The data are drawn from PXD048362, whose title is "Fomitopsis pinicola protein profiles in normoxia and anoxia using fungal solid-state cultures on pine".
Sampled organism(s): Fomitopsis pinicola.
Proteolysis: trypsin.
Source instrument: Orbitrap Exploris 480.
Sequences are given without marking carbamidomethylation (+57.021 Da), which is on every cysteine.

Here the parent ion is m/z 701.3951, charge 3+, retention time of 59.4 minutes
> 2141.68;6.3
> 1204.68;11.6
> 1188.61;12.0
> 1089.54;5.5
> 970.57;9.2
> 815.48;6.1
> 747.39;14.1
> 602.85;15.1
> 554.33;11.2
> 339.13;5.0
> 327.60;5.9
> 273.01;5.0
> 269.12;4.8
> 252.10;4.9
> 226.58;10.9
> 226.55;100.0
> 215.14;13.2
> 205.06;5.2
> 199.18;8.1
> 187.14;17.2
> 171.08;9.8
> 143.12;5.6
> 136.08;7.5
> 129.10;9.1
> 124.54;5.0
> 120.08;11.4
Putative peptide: QSASVIVVNPHNEVLLVQR, weak
Fragment assignments: y8 at 970.57 | y9++ at 554.33 | y10 at 1204.68 | y10++ at 602.85 | y14++ at 815.48 | b3-H2O at 269.12